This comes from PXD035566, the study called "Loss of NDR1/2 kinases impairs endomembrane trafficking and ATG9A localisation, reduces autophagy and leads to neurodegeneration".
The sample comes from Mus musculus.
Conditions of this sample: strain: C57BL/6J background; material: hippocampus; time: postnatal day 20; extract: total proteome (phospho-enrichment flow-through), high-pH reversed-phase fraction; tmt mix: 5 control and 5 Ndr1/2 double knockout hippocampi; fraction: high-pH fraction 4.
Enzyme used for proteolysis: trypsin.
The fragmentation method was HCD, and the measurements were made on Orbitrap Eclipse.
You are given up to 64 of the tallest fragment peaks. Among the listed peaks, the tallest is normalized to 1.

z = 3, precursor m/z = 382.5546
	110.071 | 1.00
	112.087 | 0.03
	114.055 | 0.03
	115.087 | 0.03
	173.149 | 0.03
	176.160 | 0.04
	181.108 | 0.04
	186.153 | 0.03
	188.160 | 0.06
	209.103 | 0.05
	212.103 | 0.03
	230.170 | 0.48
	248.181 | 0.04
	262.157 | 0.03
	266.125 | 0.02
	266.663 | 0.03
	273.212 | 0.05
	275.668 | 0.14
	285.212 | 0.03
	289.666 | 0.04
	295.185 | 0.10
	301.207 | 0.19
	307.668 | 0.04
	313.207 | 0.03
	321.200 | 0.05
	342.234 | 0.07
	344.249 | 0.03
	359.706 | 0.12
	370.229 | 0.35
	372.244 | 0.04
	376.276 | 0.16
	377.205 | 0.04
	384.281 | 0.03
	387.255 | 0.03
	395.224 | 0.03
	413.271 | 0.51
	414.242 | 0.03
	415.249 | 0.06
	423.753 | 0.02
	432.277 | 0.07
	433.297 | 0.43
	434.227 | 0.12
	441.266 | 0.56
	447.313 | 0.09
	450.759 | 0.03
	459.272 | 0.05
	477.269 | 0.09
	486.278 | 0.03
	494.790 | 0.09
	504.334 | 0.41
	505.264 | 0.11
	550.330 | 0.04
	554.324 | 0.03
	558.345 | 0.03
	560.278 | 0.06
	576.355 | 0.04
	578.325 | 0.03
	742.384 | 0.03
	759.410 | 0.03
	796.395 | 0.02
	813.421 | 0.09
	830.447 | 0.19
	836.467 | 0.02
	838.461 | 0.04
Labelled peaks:
| m/z | ion |
|---|---|
| 376.276 | y1 |
| 433.297 | y2 |
| 504.334 | y3 |
| 321.200 | y4^2+ |
| 377.205 | b1 |
| 434.227 | b2 |
| 505.264 | b3 |
| 370.229 | b2-64 |
| 441.266 | b3-64 |
| 578.325 | b4-64 |
| 477.269 | a3 |
| 266.125 | GAH internal |
| 110.071 | immonium H |
| 230.170 | tag ion |
Top candidate: [TMT6plex]-M[Oxidation]GAHAGK[TMT6plex]
Reliability: confident
Other possibilities: none
Modifications: a TMT 6/10/11-plex tag on the N-terminus, oxidation on M1 and a TMT 6/10/11-plex tag on K7 | Formula: C43[13C]8H86N12[15N]2O13S | Share of listed intensity explained: 56% | From protein: Pre-mRNA-splicing factor RBM22 (Rbm22, Q8BHS3) | Precursor neutral mass: 1144.642 Da | Order not shown by the fragments: none